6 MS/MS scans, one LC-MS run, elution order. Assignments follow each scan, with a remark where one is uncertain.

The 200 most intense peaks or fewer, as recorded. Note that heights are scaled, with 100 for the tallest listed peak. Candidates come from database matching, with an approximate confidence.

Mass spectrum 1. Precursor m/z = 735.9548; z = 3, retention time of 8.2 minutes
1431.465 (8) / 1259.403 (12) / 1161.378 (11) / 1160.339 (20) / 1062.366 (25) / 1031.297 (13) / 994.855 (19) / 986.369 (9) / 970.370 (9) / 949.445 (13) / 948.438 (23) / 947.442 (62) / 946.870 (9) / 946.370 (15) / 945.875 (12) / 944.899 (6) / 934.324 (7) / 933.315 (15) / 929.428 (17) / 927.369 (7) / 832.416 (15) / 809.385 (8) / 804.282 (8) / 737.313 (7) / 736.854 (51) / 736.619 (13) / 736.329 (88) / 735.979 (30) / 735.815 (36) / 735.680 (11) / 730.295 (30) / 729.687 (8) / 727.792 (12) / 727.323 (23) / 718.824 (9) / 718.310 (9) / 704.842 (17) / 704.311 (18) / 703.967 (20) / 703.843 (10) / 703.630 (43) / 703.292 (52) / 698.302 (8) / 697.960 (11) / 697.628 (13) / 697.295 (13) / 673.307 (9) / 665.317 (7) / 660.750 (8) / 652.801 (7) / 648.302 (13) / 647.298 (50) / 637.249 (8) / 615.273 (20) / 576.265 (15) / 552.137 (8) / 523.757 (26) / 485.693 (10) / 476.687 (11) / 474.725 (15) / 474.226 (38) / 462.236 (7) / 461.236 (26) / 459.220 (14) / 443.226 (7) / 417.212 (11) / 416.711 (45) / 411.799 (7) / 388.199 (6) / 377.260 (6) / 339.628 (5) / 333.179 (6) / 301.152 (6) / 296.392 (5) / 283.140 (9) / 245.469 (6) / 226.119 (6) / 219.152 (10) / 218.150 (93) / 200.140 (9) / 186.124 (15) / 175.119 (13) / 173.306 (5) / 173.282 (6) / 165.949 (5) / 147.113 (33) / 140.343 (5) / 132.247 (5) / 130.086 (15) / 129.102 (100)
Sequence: KGTGDC[+58.0055]S[+79.9663]DEEVDGKADGADAK
Posterior probability: 85%
Other candidates: none
Measured neutral mass: 2204.843 Da
Interpreted peaks:
- 129.102: y1-H2O
- 130.086: y1-NH3
- 147.113: y1
- 186.124: b2
- 200.140: y2-H2O
- 218.150: y2
- 219.152: y2 isotope
- 301.152: int. DGK
- 333.179: y3
- 388.199: y8++
- 416.711: y9++
- 417.212: y9++ isotope
- 443.226: y5-H2O
- 459.220: b5
- 461.236: y5
- 462.236: y5 isotope
- 474.226: y10++
- 474.725: y10++ isotope
- 523.757: y11++
- 576.265: y6
- 647.298: y7
- 648.302: y7 isotope
- 652.801: y13++
- 703.292: prec-H3PO4+++
- 703.630: prec-H3PO4+++ isotope
- 703.967: prec-H3PO4+++ 2nd isotope
- 804.282: b8-H3PO4
- 832.416: y9
- 929.428: y10-H2O
- 933.315: b9-H3PO4
- 934.324: b9-H3PO4 isotope
- 945.875: b19-H3PO4++
- 946.370: b19-H3PO4++ isotope
- 946.870: b19-H3PO4++ 2nd isotope
- 947.442: y10
- 948.438: y10 isotope
- 949.445: y10 2nd isotope
- 994.855: b19++
- 1031.297: b9
- 1062.366: b10-H3PO4
- 1160.339: b10
- 1259.403: b11
- 1431.465: b13

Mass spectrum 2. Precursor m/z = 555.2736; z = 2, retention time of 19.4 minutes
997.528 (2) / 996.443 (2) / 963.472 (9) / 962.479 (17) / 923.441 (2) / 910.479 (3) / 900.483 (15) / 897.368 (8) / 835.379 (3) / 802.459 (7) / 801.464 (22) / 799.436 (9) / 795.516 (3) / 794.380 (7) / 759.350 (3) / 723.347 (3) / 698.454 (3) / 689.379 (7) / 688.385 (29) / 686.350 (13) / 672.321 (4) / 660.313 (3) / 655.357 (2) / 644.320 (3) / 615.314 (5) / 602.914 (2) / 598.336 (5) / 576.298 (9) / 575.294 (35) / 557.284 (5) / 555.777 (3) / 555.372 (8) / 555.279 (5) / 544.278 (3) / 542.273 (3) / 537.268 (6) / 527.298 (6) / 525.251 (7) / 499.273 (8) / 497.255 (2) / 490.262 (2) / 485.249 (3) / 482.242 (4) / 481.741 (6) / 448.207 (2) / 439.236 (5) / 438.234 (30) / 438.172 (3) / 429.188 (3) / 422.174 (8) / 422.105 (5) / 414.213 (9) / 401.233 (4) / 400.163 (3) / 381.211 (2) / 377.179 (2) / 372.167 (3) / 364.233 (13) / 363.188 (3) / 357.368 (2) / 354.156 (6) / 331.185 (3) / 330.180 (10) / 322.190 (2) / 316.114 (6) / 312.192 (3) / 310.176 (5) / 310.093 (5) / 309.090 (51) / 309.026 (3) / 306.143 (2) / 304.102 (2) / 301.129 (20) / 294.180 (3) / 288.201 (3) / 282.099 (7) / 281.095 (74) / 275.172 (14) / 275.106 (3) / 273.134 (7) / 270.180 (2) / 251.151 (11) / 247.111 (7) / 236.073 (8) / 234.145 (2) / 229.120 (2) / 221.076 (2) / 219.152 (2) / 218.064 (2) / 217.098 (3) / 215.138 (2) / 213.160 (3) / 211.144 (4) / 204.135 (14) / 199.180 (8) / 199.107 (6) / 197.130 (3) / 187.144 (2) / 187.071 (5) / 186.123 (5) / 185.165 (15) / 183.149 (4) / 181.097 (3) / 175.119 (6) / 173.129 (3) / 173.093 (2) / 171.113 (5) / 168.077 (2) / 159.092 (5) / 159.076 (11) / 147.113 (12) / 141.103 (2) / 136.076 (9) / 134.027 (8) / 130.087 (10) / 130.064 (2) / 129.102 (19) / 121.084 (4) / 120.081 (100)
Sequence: FC[+58.0055]IIHYAGK
Posterior probability: 90%
Other candidates: none
Measured neutral mass: 1108.533 Da
Interpreted peaks:
- 120.081: Imm-F
- 121.084: Imm-F isotope
- 129.102: y1-H2O
- 130.087: y1-NH3
- 136.076: Imm-Y
- 147.113: y1
- 186.123: y2-H2O
- 204.135: y2
- 247.111: int. C[+58.0055]I-CO
- 251.151: int. IH
- 273.134: int. HY-CO
- 275.106: int. C[+58.0055]I
- 275.172: y3
- 281.095: a2
- 282.099: a2 isotope
- 301.129: int. HY
- 309.090: b2
- 310.093: b2 isotope
- 364.233: int. IIH
- 372.167: int. HYA
- 401.233: y7++
- 414.213: int. IHY
- 422.174: b3
- 429.188: int. HYAG
- 438.234: y4
- 439.236: y4 isotope
- 481.741: y8++
- 482.242: y8++ isotope
- 485.249: int. IHYA
- 525.251: int. C[+58.0055]IIH
- 527.298: int. IIHY
- 555.279: prec++
- 555.777: prec++ isotope
- 575.294: y5
- 576.298: y5 isotope
- 644.320: a5
- 672.321: b5
- 688.385: y6
- 801.464: y7
- 835.379: b6
- 962.479: y8

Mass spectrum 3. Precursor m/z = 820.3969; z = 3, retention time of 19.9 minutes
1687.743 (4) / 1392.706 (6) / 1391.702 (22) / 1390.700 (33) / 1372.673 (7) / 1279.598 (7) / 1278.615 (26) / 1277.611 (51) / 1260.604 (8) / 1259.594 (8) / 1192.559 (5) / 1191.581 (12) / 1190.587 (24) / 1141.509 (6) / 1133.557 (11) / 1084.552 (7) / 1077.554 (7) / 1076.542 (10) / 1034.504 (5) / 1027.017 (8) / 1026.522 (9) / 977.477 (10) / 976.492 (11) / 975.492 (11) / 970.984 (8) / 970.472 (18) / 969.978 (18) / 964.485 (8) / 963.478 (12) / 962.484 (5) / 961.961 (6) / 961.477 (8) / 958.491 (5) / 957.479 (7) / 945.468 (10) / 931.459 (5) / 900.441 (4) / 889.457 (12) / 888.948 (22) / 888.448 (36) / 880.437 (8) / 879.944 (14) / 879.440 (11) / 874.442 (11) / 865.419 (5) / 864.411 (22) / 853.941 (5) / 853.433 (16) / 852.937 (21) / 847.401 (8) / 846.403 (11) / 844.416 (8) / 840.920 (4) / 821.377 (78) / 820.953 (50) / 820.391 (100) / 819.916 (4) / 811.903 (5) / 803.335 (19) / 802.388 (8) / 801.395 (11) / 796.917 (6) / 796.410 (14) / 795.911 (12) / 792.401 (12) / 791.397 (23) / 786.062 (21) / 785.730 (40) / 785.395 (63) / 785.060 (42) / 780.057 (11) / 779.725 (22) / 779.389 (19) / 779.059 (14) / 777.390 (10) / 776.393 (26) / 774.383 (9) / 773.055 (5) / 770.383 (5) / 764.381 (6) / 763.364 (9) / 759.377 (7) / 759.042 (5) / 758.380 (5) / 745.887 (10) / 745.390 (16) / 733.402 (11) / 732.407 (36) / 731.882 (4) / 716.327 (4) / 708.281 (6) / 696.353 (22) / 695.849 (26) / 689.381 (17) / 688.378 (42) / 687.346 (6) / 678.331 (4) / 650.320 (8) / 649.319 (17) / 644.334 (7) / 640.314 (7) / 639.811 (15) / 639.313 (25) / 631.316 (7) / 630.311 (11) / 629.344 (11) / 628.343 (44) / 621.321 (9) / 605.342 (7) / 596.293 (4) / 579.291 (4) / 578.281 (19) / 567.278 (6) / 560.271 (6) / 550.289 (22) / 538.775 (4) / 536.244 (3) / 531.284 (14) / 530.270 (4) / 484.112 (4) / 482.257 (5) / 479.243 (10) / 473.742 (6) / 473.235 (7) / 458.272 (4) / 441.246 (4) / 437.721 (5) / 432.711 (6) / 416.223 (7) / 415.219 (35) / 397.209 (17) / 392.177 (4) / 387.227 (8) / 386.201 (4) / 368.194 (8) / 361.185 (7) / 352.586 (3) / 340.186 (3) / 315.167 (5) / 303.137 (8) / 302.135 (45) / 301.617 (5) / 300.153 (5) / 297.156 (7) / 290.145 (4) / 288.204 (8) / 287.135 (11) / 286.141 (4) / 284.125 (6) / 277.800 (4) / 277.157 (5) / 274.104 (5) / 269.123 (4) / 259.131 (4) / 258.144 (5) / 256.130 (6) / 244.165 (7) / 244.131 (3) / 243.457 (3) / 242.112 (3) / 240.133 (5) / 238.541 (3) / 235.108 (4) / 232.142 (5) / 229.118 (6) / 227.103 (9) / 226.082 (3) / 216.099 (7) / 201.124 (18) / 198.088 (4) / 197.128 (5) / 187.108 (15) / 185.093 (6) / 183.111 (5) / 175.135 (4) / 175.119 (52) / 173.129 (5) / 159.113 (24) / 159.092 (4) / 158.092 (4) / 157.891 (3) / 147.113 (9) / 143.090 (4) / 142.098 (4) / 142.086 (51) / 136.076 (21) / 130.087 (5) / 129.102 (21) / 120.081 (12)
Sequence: K[Carboxymethyl]DLYANTVLSGGTTMYPDIADR
Posterior probability: 70%
Other candidates: none
Measured neutral mass: 2458.169 Da
Interpreted peaks:
- 136.076: Imm-Y
- 158.092: y1-NH3
- 159.113: a1
- 175.119: y1
- 198.088: int. GGT-H2O
- 216.099: int. GGT
- 240.133: int. LSG-H2O
- 258.144: int. LSG
- 269.123: int. ANT-H2O
- 284.125: b2-H2O
- 287.135: int. ANT
- 290.145: y2
- 297.156: int. NTV-H2O
- 300.153: int. DIA
- 302.135: b2
- 303.137: b2 isotope
- 315.167: int. NTV
- 361.185: y3
- 386.201: int. ANTV
- 387.227: a3
- 397.209: b3-H2O
- 415.219: b3
- 416.223: b3 isotope
- 432.711: b7++
- 473.235: b8-H2O++
- 530.270: b9-NH3++
- 550.289: a4
- 560.271: b4-H2O
- 578.281: b4
- 621.321: a5
- 630.311: b12-H2O++
- 649.319: b5
- 650.320: b5 isotope
- 763.364: b6
- 846.403: b7-H2O
- 847.401: b7-H2O isotope
- 864.411: b7
- 865.419: b7 isotope
- 945.468: b8-H2O
- 963.478: b8
- 964.485: b8 isotope

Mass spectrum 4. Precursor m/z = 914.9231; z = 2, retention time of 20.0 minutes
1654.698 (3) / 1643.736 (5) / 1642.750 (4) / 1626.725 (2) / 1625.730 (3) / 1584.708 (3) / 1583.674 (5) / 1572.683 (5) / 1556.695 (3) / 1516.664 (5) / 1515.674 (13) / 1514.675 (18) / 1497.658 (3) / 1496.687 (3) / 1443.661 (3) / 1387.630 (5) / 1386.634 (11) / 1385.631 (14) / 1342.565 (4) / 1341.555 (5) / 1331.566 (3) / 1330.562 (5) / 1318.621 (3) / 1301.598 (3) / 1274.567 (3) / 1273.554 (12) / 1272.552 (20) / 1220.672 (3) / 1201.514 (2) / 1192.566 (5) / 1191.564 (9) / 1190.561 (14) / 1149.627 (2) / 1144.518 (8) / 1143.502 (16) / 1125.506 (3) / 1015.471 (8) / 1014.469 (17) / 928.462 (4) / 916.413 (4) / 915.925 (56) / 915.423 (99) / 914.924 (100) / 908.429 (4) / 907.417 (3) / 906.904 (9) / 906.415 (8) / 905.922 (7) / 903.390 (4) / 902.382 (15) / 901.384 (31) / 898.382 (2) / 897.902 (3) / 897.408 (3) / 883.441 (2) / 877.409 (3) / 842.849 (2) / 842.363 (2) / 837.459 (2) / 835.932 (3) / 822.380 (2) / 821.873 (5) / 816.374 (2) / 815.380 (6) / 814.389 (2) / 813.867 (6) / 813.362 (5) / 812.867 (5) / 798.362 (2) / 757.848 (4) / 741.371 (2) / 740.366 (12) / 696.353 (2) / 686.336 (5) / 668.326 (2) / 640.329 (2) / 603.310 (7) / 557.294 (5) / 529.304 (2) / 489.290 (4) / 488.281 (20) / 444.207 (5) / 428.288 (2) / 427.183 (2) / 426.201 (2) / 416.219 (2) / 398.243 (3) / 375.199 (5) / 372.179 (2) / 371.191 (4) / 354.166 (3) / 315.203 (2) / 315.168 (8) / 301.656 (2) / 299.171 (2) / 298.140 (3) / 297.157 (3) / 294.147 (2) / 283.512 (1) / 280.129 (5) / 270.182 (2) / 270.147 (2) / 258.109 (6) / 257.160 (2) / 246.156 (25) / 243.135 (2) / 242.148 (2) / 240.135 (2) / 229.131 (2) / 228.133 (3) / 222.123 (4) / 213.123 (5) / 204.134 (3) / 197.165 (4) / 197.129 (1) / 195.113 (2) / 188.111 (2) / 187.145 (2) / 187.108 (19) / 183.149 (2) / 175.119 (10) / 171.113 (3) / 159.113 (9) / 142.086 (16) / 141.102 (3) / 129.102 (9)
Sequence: K[+58.0055]QELEEIC[+58.0055]HDLEAR
Posterior probability: 40%
Other candidates: none
Measured neutral mass: 1827.832 Da
Interpreted peaks:
- 159.113: a1
- 175.119: y1
- 229.131: y2-NH3
- 243.135: int. EL
- 246.156: y2
- 258.109: int. QE
- 297.157: b2-H2O
- 298.140: b2-NH3
- 315.168: b2
- 354.166: int. ELE-H2O
- 371.191: int. QEL
- 372.179: int. ELE
- 375.199: y3
- 416.219: a3
- 426.201: b3-H2O
- 427.183: b3-NH3
- 444.207: b3
- 488.281: y4
- 557.294: b4
- 603.310: y5
- 668.326: b5-H2O
- 686.336: b5
- 740.366: y6
- 741.371: y6 isotope
- 757.848: y12++
- 798.362: b6-NH3
- 812.867: y13-H2O++
- 813.362: y13-H2O++ isotope
- 813.867: y13-H2O++ 2nd isotope
- 815.380: b6
- 821.873: y13++
- 822.380: y13++ isotope
- 901.384: y7
- 902.382: y7 isotope
- 903.390: y7 2nd isotope
- 905.922: prec-H2O++
- 906.415: prec-H2O++ isotope
- 914.924: prec++
- 915.423: prec++ isotope
- 915.925: prec++ 2nd isotope
- 928.462: b7
- 1014.469: y8
- 1015.471: y8 isotope
- 1125.506: y9-H2O
- 1143.502: y9
- 1272.552: y10
- 1273.554: y10 isotope
- 1274.567: y10 2nd isotope
- 1341.555: b10
- 1342.565: b10 isotope
- 1385.631: y11
- 1386.634: y11 isotope
- 1387.630: y11 2nd isotope
- 1496.687: y12-H2O
- 1497.658: y12-NH3
- 1514.675: y12
- 1515.674: y12 isotope
- 1583.674: b12
- 1625.730: y13-NH3
- 1626.725: y13-NH3 isotope
- 1642.750: y13

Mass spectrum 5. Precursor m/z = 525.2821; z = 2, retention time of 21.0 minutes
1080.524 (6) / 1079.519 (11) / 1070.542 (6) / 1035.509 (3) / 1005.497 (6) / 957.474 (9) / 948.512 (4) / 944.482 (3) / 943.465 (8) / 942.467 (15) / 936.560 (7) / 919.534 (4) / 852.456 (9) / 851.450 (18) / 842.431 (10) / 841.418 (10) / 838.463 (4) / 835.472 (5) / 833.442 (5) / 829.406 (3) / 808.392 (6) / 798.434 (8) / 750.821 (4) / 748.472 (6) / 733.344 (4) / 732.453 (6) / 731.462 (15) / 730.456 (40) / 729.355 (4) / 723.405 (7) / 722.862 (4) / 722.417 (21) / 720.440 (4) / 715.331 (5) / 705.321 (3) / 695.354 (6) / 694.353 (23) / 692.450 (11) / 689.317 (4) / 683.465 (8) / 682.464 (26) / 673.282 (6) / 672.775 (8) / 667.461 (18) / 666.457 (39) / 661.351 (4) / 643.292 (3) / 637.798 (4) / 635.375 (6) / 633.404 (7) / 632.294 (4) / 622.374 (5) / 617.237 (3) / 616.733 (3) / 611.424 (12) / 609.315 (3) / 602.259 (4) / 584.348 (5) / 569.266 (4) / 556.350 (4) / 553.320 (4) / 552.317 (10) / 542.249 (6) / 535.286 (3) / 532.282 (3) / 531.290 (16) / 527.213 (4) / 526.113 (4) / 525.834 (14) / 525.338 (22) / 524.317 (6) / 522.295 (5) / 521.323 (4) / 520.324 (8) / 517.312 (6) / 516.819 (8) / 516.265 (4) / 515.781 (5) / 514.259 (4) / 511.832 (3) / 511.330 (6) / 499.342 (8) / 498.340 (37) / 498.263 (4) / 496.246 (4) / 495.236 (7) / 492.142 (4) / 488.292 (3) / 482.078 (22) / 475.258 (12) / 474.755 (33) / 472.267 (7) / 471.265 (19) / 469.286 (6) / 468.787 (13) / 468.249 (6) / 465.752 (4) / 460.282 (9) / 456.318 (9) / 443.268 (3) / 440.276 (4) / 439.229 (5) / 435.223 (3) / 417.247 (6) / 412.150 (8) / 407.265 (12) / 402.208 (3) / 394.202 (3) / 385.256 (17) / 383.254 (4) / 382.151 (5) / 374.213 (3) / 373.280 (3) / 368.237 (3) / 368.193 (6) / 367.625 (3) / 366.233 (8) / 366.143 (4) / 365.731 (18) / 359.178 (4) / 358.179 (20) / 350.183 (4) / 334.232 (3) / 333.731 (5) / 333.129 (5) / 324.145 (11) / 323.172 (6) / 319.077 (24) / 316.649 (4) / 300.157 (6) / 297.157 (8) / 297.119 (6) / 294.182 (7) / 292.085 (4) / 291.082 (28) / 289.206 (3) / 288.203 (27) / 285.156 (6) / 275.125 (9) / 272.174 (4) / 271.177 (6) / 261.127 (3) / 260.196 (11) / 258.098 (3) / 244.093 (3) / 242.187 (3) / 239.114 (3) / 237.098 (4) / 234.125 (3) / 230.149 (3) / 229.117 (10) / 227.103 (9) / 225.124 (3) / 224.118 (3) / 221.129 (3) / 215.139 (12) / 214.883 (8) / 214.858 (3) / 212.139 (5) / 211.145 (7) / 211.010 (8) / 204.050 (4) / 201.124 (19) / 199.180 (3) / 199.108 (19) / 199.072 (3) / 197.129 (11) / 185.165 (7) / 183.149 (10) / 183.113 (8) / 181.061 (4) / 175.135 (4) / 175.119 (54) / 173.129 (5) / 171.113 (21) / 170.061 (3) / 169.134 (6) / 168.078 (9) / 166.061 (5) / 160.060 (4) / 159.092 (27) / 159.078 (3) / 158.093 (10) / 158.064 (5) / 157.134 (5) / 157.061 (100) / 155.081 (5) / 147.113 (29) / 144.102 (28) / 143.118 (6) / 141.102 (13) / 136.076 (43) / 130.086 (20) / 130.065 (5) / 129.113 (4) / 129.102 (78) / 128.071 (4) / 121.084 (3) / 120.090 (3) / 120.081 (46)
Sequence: TPESLDFLK
Posterior probability: 99%
Other candidates: none
Error: +5.3 ppm
Share of listed intensity explained: 18%
Backbone bonds with an ion: 7 of 8
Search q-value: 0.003
Measured neutral mass: 1048.550 Da
Specificity: one end was not made by the enzyme
Order not shown by the fragments: E3-S4
Interpreted peaks:
- 120.081: Imm-F
- 121.084: Imm-F isotope
- 129.102: y1-H2O
- 130.086: y1-NH3
- 147.113: y1
- 171.113: a2
- 199.108: b2
- 242.187: y2-H2O
- 260.196: y2
- 300.157: a3
- 407.265: y3
- 465.752: y8-H2O++
- 474.755: y8++
- 475.258: y8++ isotope
- 522.295: y4
- 635.375: y5
- 643.292: b6
- 833.442: y7-H2O
- 851.450: y7
- 852.456: y7 isotope
- 948.512: y8

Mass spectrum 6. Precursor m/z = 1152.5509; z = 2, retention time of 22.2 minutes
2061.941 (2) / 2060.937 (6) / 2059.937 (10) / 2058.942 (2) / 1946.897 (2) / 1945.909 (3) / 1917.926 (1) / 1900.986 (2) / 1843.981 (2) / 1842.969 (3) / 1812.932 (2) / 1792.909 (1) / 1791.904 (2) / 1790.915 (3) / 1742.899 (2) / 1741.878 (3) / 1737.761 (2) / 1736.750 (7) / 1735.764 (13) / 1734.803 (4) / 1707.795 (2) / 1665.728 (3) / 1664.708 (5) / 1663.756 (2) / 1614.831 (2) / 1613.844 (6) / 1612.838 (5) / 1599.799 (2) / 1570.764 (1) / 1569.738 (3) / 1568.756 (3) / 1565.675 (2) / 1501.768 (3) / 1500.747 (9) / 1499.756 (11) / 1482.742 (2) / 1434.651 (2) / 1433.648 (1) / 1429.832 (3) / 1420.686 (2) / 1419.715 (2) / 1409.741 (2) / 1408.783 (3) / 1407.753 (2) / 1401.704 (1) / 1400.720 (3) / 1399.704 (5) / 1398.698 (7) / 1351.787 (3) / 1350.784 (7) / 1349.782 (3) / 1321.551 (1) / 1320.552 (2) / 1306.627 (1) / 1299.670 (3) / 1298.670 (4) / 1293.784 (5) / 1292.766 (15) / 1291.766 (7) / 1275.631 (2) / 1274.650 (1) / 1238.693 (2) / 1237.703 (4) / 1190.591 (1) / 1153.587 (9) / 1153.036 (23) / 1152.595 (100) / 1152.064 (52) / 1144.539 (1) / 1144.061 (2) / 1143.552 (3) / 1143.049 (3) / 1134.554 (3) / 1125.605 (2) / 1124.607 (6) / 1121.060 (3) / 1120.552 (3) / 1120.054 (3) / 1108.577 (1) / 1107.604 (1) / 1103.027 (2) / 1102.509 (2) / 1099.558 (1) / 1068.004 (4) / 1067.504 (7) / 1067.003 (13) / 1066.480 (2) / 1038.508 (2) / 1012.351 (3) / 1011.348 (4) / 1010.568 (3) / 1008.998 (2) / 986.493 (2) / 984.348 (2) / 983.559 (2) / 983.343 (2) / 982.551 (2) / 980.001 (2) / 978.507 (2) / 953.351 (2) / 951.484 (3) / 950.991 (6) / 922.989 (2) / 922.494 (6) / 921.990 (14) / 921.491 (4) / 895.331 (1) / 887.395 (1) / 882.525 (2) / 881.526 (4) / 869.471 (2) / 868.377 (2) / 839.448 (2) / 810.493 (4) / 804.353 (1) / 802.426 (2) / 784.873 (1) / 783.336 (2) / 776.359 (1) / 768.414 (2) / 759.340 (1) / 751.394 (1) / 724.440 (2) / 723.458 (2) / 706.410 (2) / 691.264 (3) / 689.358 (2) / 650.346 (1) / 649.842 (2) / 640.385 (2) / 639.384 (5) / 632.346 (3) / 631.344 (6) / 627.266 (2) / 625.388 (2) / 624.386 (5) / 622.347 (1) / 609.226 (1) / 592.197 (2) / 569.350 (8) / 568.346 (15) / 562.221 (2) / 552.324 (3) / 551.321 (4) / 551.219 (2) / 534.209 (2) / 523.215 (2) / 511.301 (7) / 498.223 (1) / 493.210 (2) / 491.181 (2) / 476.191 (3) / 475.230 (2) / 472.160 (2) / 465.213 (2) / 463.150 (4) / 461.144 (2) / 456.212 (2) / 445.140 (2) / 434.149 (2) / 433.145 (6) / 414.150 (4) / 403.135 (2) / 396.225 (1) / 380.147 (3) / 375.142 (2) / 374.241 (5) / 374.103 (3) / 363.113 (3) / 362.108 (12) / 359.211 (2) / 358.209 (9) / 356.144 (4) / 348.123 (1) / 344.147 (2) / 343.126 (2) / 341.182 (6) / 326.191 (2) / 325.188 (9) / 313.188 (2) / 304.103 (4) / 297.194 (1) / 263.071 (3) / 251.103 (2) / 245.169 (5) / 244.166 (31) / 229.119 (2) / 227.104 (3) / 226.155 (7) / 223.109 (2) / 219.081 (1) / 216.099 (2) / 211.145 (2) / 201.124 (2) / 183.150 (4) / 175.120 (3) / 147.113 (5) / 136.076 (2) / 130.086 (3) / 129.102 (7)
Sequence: VEDM[+15.9949]AELTC[+58.0055]LNEASVLHNLK with an M+1 precursor
Posterior probability: 90%
Other candidates: none
Measured neutral mass: 2303.087 Da (M+1 peak)
Interpreted peaks:
- 129.102: y1-H2O
- 130.086: y1-NH3
- 147.113: y1
- 201.124: a2
- 229.119: b2
- 344.147: b3
- 374.241: y3
- 491.181: b4
- 498.223: b5-CH4SO
- 511.301: y4
- 562.221: b5
- 624.386: y5
- 625.388: y5 isotope
- 627.266: b6-CH4SO
- 691.264: b6
- 723.458: y6
- 804.353: b7
- 810.493: y7
- 881.526: y8
- 882.525: y8 isotope
- 887.395: b8-H2O
- 1010.568: y9
- 1102.509: y19++
- 1120.054: prec-CH4SO++
- 1120.552: prec-CH4SO++ isotope
- 1121.060: prec-CH4SO++ 2nd isotope
- 1124.607: y10
- 1125.605: y10 isotope
- 1143.049: prec-H2O++
- 1143.552: prec-H2O++ isotope
- 1144.061: prec-H2O++ 2nd isotope
- 1237.703: y11
- 1398.698: y12
- 1399.704: y12 isotope
- 1482.742: y13-NH3
- 1499.756: y13
- 1500.747: y13 isotope
- 1612.838: y14
- 1613.844: y14 isotope
- 1741.878: y15
- 1812.932: y16

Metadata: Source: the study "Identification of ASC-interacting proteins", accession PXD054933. The origin of the sample is Mus musculus. Recorded for this sample: material: bone marrow-derived macrophages; genotype: wild type; treatment: LPS plus ATP; dose: LPS 500 ng/mL, ATP 5 mM; extract: anti-ASC immunoprecipitation. Peptides were generated by digestion with trypsin. Acquisition details: instrument Q Exactive HF, fragmentation HCD.